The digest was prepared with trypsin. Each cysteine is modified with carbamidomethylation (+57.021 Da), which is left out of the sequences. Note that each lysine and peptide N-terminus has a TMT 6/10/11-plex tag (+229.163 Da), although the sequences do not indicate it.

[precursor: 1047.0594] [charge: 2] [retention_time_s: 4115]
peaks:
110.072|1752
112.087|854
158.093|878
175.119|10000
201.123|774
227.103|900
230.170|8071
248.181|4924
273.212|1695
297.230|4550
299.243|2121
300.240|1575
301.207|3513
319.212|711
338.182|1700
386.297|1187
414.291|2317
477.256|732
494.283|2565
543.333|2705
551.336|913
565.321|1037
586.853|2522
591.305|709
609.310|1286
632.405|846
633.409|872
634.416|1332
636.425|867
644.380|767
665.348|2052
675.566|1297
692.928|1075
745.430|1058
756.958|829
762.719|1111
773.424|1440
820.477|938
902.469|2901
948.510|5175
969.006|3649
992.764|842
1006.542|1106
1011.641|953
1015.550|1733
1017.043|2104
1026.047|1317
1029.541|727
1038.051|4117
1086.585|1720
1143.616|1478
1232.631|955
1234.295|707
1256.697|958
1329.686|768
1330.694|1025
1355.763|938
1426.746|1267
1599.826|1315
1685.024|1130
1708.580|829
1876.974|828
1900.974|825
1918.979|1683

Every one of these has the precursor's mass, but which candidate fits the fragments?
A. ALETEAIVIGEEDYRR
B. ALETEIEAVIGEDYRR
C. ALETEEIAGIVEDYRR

Candidate C, ALETEEIAGIVEDYRR. b and y ions that find a matching peak: 11 for A, 13 for B and 16 for C.

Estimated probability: 99%
Fragment assignments:
immonium R-NH3	112.087
y1-NH3	158.093
y1	175.119
whole tag	230.170
a1	273.212
b1	301.207
a2	386.297
b2	414.291
y3-NH3	477.256
y3	494.283
b3	543.333
y4-H2O	591.305
y4	609.310
b4	644.380
a5	745.430
b5	773.424
b6	902.469
b7	1015.550
precursor-H2O²⁺	1038.051
b8	1086.585
b9	1143.616
b10	1256.697
b11	1355.763
b13	1599.826
b15-H2O	1900.974
b15	1918.979